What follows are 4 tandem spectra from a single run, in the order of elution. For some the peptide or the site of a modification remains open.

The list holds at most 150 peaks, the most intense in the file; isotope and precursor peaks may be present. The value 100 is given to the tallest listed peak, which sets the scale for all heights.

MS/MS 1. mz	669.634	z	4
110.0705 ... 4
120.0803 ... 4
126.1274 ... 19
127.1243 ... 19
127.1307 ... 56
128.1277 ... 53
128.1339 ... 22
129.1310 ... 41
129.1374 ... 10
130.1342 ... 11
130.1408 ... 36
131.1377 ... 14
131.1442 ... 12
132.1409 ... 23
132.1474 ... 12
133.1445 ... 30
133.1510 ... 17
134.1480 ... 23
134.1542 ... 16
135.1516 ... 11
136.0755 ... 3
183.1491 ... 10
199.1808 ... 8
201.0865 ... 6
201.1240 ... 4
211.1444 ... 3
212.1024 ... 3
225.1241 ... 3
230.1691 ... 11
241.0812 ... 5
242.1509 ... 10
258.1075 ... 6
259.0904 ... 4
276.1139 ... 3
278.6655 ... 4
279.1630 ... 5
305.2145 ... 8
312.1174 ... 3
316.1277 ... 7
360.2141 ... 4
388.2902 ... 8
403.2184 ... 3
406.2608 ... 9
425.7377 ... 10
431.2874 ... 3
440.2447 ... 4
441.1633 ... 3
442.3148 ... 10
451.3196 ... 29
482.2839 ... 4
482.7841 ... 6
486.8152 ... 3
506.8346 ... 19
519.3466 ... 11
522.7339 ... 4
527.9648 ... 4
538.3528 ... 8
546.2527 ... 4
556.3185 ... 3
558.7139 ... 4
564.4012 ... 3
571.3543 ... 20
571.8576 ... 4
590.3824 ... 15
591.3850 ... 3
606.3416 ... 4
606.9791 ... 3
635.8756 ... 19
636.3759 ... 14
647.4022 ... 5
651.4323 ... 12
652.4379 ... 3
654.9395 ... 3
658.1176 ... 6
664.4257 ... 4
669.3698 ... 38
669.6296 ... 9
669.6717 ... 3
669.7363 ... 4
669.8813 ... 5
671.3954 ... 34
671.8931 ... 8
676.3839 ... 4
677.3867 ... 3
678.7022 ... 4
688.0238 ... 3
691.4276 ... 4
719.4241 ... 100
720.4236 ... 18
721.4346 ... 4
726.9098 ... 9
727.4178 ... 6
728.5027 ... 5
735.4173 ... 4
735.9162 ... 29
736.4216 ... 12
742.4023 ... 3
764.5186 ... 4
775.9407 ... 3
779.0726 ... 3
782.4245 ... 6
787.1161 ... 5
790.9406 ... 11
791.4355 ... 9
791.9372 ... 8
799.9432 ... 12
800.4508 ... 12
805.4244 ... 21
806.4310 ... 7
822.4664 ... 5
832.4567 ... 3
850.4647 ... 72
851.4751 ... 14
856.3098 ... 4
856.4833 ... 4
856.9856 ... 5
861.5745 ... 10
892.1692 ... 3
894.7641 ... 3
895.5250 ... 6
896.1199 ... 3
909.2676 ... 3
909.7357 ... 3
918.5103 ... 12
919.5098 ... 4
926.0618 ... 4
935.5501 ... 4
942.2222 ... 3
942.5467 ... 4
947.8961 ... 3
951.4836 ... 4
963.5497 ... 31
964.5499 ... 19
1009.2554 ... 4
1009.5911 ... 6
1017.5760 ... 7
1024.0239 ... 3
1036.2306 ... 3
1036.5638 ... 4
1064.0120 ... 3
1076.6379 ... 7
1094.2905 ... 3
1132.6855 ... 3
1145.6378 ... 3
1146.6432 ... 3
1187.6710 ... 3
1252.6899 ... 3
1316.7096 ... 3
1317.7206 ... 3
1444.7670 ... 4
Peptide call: [+304.2071]-TLAEMLLQEAEEEK[+304.2071]K[+304.2071] as its M+1 isotope (confidence 99%)
Theoretical neutral mass: 2673.5081 Da | Bonds covered: 14 of 14 | Protein match: Olfactomedin-like protein 1 (OLFML1, Q6UWY5) | Measured neutral mass: 2674.507 Da (M+1 peak)
Fragment annotation: 451.3196 y1; 442.3148 y2++; 506.8346 y3++; 571.3543 y4++; 635.8756 y5++; 671.3954 y6++; 735.9162 y7++; 799.9432 y8++; 856.4833 y9++; 406.2608 b1; 519.3466 b2; 590.3824 b3; 719.4241 b4; 850.4647 b5; 963.5497 b6; 1076.6379 b7; 726.9098 y7-H2O++; 790.9406 y8-H2O++; 832.4567 b5-H2O; 1187.6710 b8-NH3; 1316.7096 b9-NH3; 691.4276 a4; 822.4664 a5; 935.5501 a6; 892.1692 parent+++; 201.0865 internal-AE; 241.0812 internal-EE-H2O; 242.1509 internal-LQ; 258.1075 internal-QE; 259.0904 internal-EE; 305.2145 tag ion; 126.1274 tag reporter; 127.1243 tag reporter; 127.1307 tag reporter; 128.1277 tag reporter; 128.1339 tag reporter; 129.1310 tag reporter; 129.1374 tag reporter; 130.1342 tag reporter; 130.1408 tag reporter; 131.1377 tag reporter; 131.1442 tag reporter; 132.1409 tag reporter; 132.1474 tag reporter; 133.1445 tag reporter; 133.1510 tag reporter; 134.1480 tag reporter; 134.1542 tag reporter; 135.1516 tag reporter; 571.8576 y4++ M+1; 591.3850 b3 M+1; 636.3759 y5++ M+1; 671.8931 y6++ M+1; 720.4236 b4 M+1; 727.4178 y7-H2O++ M+1; 736.4216 y7++ M+1; 791.4355 y8-H2O++ M+1; 791.9372 y8-H2O++ M+2; 800.4508 y8++ M+1; 851.4751 b5 M+1; 856.9856 y9++ M+1; 964.5499 b6 M+1; 1317.7206 b9-NH3 M+1

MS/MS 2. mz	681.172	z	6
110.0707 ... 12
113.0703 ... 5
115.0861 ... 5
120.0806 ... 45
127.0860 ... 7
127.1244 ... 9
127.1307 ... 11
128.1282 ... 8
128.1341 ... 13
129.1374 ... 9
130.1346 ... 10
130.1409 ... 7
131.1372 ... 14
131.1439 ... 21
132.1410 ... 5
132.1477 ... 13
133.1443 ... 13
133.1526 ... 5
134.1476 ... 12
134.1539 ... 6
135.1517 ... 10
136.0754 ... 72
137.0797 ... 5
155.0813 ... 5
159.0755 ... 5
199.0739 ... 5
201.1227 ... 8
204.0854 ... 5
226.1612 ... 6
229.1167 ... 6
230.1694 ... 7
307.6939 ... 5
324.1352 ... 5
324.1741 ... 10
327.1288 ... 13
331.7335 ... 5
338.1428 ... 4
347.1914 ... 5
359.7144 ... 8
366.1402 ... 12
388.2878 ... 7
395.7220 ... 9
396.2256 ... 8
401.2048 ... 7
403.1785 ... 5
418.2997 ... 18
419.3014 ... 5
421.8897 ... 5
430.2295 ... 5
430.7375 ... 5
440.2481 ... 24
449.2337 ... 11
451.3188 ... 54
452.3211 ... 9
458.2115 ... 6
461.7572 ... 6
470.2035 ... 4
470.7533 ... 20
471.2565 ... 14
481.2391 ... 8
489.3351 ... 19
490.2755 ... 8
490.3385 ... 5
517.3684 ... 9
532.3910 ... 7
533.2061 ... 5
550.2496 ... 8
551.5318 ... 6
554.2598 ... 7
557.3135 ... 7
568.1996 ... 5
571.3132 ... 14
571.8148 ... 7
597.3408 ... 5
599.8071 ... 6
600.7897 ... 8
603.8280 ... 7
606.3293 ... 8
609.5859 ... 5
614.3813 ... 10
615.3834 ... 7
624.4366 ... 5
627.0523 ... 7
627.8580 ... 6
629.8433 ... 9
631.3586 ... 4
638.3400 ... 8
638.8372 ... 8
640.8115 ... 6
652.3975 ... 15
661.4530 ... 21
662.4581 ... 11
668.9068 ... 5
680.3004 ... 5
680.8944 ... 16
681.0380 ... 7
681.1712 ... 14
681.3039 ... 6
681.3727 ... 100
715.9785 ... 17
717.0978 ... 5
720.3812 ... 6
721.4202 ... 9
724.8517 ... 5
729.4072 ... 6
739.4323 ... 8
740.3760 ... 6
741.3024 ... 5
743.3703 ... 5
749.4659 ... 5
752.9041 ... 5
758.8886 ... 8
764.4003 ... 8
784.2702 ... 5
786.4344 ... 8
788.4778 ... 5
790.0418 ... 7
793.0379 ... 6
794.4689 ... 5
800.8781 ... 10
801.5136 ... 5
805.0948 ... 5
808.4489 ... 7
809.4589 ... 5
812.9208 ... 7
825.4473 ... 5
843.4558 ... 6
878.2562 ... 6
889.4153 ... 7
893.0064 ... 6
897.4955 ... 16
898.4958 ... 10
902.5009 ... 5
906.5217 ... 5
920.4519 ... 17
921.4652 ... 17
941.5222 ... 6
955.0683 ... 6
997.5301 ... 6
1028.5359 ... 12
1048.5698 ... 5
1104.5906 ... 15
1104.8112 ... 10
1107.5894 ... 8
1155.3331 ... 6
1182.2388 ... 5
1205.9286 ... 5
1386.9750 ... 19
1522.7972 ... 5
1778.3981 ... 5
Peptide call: [+304.2071]-LAYSSAMLSSAESSLDFSQSSSLLN[+0.9840]GGSGPGGDYK[+304.2071] as its M+2 isotope (confidence 85%); else something unlisted (confidence 15%)
Theoretical neutral mass: 4078.9814 Da | Bonds covered: 14 of 34 | Protein match: Neurofilament medium polypeptide (NEFM, P07197) | Measured neutral mass: 4080.988 Da (M+2 peak)
Fragment annotation: 451.3188 y1; 226.1612 y1++; 614.3813 y2; 307.6939 y2++; 729.4072 y3; 786.4344 y4; 843.4558 y5; 470.7533 y6++; 997.5301 y7; 599.8071 y10++; 418.2997 b1; 489.3351 b2; 652.3975 b3; 739.4323 b4; 897.4955 b6; 1028.5359 b7; 825.4473 y5-H2O; 461.7572 y6-H2O++; 1522.7972 y13-NH3; 721.4202 b4-H2O; 808.4489 b5-H2O; 327.1288 internal-PGGD; 403.1785 internal-SSLD; 120.0806 immonium F; 136.0754 immonium Y; 127.1244 tag reporter; 127.1307 tag reporter; 128.1282 tag reporter; 128.1341 tag reporter; 129.1374 tag reporter; 130.1346 tag reporter; 130.1409 tag reporter; 131.1372 tag reporter; 131.1439 tag reporter; 132.1410 tag reporter; 132.1477 tag reporter; 133.1443 tag reporter; 133.1526 tag reporter; 134.1476 tag reporter; 134.1539 tag reporter; 135.1517 tag reporter; 137.0797 immonium Y M+1; 419.3014 b1 M+1; 452.3211 y1 M+1; 471.2565 y6++ M+1; 490.3385 b2 M+1; 615.3834 y2 M+1; 809.4589 b5-H2O M+1; 898.4958 b6 M+1

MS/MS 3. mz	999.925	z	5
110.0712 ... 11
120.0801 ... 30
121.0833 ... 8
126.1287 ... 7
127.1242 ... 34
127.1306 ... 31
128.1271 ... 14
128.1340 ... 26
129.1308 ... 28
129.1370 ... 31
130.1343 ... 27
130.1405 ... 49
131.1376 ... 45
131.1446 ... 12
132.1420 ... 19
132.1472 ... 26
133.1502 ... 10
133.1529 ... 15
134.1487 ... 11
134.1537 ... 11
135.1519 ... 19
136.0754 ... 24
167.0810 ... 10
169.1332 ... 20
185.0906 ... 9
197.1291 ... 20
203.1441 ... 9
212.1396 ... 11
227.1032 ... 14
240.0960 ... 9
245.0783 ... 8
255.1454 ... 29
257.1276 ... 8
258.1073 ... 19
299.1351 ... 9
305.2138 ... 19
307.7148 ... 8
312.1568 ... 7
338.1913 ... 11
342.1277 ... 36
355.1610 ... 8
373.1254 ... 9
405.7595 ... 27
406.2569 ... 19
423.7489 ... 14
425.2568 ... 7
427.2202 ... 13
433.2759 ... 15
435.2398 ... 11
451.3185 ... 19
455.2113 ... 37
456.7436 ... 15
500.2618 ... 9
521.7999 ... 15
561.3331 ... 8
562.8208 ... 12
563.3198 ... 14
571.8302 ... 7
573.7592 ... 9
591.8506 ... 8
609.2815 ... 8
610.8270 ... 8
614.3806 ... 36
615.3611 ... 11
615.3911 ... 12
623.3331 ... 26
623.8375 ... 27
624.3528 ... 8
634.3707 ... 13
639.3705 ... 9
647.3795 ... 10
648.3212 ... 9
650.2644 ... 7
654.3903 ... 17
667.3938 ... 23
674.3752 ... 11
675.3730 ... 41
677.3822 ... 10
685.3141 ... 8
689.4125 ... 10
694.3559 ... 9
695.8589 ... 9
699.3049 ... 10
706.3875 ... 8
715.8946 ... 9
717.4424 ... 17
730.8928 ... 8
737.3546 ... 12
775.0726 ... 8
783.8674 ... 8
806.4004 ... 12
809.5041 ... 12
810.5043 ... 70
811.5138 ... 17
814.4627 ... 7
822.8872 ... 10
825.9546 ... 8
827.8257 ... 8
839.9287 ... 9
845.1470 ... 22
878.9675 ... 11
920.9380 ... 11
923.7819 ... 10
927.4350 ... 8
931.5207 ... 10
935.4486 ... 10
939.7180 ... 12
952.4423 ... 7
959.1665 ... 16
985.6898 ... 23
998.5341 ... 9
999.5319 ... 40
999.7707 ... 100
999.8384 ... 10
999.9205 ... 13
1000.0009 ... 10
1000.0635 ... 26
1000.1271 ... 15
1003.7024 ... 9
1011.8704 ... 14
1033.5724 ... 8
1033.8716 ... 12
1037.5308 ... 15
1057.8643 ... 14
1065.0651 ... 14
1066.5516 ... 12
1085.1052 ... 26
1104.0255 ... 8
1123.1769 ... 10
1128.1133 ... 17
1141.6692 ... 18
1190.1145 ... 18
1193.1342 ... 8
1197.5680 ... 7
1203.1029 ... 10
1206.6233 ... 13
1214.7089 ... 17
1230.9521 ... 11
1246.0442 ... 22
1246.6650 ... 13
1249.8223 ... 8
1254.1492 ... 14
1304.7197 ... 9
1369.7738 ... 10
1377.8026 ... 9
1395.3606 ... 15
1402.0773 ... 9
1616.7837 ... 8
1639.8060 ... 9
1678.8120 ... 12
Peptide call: [+304.2071]-QQN[+0.9840]PRLVYVC[+57.0215]DPVLGDK[+304.2071]WDGEGSMYVPEDLLPVYK[+304.2071] as its M+2 isotope (confidence 55%); else [+304.2071]-QQ[+0.9840]NPRLVYVC[+57.0215]DPVLGDK[+304.2071]WDGEGSMYVPEDLLPVYK[+304.2071] as its M+2 isotope (confidence 15%); else something unlisted (confidence 30%)
Measured neutral mass: 4994.589 Da (M+2 peak)
Fragment annotation, assuming the first: 451.3185 y1; 614.3806 y2; 810.5043 y4; 405.7595 y4++; 1377.8026 y9; 689.4125 y9++; 433.2759 b1; 561.3331 b2; 521.7999 b6++; 1141.6692 b7; 1304.7197 b8; 839.9287 b11++; 1395.3606 b31+++; 456.7436 b5-NH3++; 562.8208 b7-NH3++; 312.1568 internal-DPV; 342.1277 internal-PED; 455.2113 internal-PEDL; 136.0754 immonium Y; 305.2138 tag ion; 126.1287 tag reporter; 127.1242 tag reporter; 127.1306 tag reporter; 128.1271 tag reporter; 128.1340 tag reporter; 129.1308 tag reporter; 129.1370 tag reporter; 130.1343 tag reporter; 130.1405 tag reporter; 131.1376 tag reporter; 131.1446 tag reporter; 132.1420 tag reporter; 132.1472 tag reporter; 133.1502 tag reporter; 133.1529 tag reporter; 134.1487 tag reporter; 134.1537 tag reporter; 135.1519 tag reporter; 406.2569 y4++ M+1; 563.3198 b7-NH3++ M+1; 811.5138 y4 M+1

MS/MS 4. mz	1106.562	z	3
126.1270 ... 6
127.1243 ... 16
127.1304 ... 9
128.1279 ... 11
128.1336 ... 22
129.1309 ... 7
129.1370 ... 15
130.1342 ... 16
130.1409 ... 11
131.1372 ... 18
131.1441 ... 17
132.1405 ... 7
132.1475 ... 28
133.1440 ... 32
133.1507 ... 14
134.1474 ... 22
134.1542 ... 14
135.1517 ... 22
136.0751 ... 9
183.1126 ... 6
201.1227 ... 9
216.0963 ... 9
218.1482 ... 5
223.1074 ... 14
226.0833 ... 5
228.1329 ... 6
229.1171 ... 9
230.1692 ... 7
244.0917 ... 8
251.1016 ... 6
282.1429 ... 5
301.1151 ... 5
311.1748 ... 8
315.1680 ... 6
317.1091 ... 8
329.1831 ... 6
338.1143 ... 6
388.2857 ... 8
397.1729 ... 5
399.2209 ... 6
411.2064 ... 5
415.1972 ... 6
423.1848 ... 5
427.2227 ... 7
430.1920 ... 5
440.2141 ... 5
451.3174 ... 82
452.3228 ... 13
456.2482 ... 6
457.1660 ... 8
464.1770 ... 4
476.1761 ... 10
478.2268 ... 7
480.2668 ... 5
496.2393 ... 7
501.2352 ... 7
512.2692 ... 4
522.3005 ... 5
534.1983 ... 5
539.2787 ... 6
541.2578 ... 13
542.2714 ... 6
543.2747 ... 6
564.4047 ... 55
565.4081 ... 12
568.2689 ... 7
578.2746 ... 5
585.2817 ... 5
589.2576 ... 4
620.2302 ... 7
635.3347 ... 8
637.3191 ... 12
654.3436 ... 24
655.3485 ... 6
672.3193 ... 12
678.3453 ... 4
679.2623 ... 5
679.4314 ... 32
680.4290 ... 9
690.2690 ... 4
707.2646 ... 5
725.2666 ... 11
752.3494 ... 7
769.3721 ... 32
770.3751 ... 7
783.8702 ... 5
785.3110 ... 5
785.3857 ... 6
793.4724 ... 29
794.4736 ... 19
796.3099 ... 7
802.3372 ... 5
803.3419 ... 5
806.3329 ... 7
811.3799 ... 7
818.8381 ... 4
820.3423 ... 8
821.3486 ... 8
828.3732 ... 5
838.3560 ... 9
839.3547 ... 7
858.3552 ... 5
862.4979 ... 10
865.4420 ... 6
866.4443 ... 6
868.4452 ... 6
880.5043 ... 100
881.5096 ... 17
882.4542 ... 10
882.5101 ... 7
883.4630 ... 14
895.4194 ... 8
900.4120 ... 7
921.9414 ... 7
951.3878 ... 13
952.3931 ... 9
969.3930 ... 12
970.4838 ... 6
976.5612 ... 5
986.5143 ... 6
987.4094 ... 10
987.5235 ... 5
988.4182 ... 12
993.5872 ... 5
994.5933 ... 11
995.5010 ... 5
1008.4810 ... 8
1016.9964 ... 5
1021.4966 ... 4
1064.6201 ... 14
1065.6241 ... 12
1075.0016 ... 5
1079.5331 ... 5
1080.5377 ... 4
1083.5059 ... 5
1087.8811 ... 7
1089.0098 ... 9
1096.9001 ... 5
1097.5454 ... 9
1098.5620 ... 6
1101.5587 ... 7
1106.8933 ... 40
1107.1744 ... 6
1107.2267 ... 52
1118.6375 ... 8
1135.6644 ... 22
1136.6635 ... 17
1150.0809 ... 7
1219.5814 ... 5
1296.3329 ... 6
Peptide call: SYSSSSGSLMPSLENLDLSQVAAISNDLK[+304.2071] (confidence 90%)
Theoretical neutral mass: 3316.6669 Da | Bonds covered: 10 of 28 | Protein match: Neurofilament light polypeptide (NEFL, P07196) | Measured neutral mass: 3316.664 Da
Fragment annotation: 451.3174 y1; 564.4047 y2; 679.4314 y3; 793.4724 y4; 880.5043 y5; 993.5872 y6; 1064.6201 y7; 1135.6644 y8; 251.1016 b2; 987.4094 b10; 862.4979 y5-H2O; 976.5612 y6-NH3; 1118.6375 y8-NH3; 725.2666 b8-H2O; 838.3560 b9-H2O; 969.3930 b10-H2O; 223.1074 a2; 183.1126 internal-SL-H2O; 201.1227 internal-SL; 216.0963 internal-SQ; 226.0833 internal-EN-H2O; 228.1329 internal-NL; 229.1171 internal-LD; 244.0917 internal-EN; 315.1680 internal-SQV; 317.1091 internal-SND; 329.1831 internal-LSQ; 430.1920 internal-ISND; 456.2482 internal-NLDL; 541.2578 internal-PSLEN; 654.3436 internal-PSLENL; 136.0751 immonium Y; 126.1270 tag reporter; 127.1243 tag reporter; 127.1304 tag reporter; 128.1279 tag reporter; 128.1336 tag reporter; 129.1309 tag reporter; 129.1370 tag reporter; 130.1342 tag reporter; 130.1409 tag reporter; 131.1372 tag reporter; 131.1441 tag reporter; 132.1405 tag reporter; 132.1475 tag reporter; 133.1440 tag reporter; 133.1507 tag reporter; 134.1474 tag reporter; 134.1542 tag reporter; 135.1517 tag reporter; 452.3228 y1 M+1; 565.4081 y2 M+1; 655.3485 internal-PSLENL M+1; 680.4290 y3 M+1; 794.4736 y4 M+1; 839.3547 b9-H2O M+1; 881.5096 y5 M+1; 882.5101 y5 M+2; 988.4182 b10 M+1; 1065.6241 y7 M+1; 1136.6635 y8 M+1

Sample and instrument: The sample is from Homo sapiens. The sample: run type: fraction series; material: spinal cord tissue; extract: high-pH reversed-phase peptide fraction; fraction: 87. Proteins were subjected to digestion with trypsin. Spectra were acquired by HCD fragmentation; the instrument was Orbitrap Astral.